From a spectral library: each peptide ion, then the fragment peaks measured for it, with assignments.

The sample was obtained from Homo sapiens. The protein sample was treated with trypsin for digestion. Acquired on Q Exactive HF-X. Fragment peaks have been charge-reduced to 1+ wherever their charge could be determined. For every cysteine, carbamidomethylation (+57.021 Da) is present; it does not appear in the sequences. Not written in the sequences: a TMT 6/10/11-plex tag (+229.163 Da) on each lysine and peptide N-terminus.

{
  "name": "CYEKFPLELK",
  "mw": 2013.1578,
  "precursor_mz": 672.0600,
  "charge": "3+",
  "mz": [102.055, 110.072, 120.081, 136.076, 155.126, 158.137, 173.150, 175.120, 175.157, 176.160, 183.150, 186.154, 188.160, 201.124, 214.459, 229.156, 230.171, 244.094, 248.182, 313.244, 315.260, 330.203, 340.187, 343.255, 362.207, 376.277, 390.202, 400.277, 416.308, 444.303, 473.332, 489.361, 553.265, 602.357, 618.404, 682.309, 699.333, 828.542, 882.441, 975.612, 1002.519, 1011.572, 1029.512, 1032.519, 1039.568, 1120.629, 1158.641, 1186.636, 1219.697, 1318.766, 1332.868, 1368.778, 1394.866, 1396.775, 1432.809, 1507.954, 1526.816, 1624.976, 1700.917, 1704.940, 1786.007, 1857.045, 1859.048, 2015.172],
  "int": [4.1, 14.8, 27.6, 17.3, 3.6, 3.3, 7.9, 7.9, 3.2, 5.4, 3.6, 5.5, 6.6, 7.5, 3.6, 4.0, 100.0, 3.3, 20.3, 3.7, 10.9, 3.5, 3.3, 27.6, 7.6, 27.9, 13.1, 6.6, 5.1, 34.3, 8.4, 14.4, 3.8, 4.0, 9.1, 8.2, 3.2, 24.1, 8.3, 5.4, 7.0, 5.6, 6.2, 4.0, 16.2, 55.3, 22.9, 17.6, 15.9, 6.1, 3.7, 3.8, 5.3, 5.5, 7.4, 3.3, 10.6, 3.1, 5.7, 3.2, 3.9, 12.9, 33.0, 33.3],
  "ion": ["Imm-E", "", "Imm-F", "Imm-Y", "", "", "", "", "", "", "", "", "", "", "", "", "whole tag", "", "", "", "", "", "int PLE", "", "a1", "y1", "b1", "", "", "", "", "y2", "b2", "", "y3", "b3", "", "y5", "", "y6", "", "a4", "", "", "b4", "", "a5", "b5", "", "", "y7", "a7", "", "b7", "", "", "", "y9", "", "", "", "", "", ""]
}
Estimated confidence: near certain

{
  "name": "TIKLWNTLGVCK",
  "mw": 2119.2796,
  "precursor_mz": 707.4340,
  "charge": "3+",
  "mz": [101.071, 110.072, 120.081, 136.076, 159.092, 165.103, 169.098, 173.150, 175.119, 176.160, 186.153, 188.160, 212.104, 230.171, 239.114, 248.181, 257.140, 285.136, 287.197, 297.156, 301.208, 315.260, 331.219, 343.255, 376.277, 388.240, 395.184, 444.302, 473.330, 501.325, 503.266, 536.307, 692.397, 699.425, 801.562, 805.484, 810.452, 869.532, 886.651, 914.646, 1020.575, 1072.731, 1100.726, 1208.693, 1214.768, 1256.668, 1259.679, 1287.821, 1299.797, 1315.817, 1410.831, 1414.801, 1485.925, 1574.927, 1617.963, 1680.062, 1746.093, 1859.177, 1958.248, 1963.167, 1965.175, 2086.306, 2103.274, 2121.310],
  "int": [8.0, 55.1, 43.5, 11.8, 4.9, 4.6, 4.9, 7.3, 15.5, 5.2, 4.6, 6.0, 5.3, 100.0, 6.2, 10.5, 5.8, 6.0, 4.2, 7.4, 5.4, 6.0, 7.5, 9.8, 26.2, 9.9, 5.0, 4.1, 5.4, 21.0, 5.3, 17.5, 18.9, 10.2, 11.8, 5.9, 5.1, 11.6, 6.1, 11.1, 4.6, 8.9, 8.6, 7.0, 18.6, 4.7, 6.3, 7.9, 29.3, 12.7, 7.0, 28.9, 8.4, 6.1, 6.6, 8.1, 7.7, 10.3, 6.4, 5.6, 13.7, 5.9, 4.1, 20.6],
  "ion": ["", "", "", "", "Imm-W", "", "", "", "", "", "", "", "", "whole tag", "", "", "", "", "", "", "", "", "b1", "", "y1", "", "", "b2", "", "", "", "y2", "y4", "", "b3", "y5", "", "", "a4", "b4", "y7", "a5", "b5", "", "b6", "", "", "a7", "", "b7", "", "", "b9", "", "", "", "", "", "", "", "", "", "", ""]
}
Estimated confidence: near certain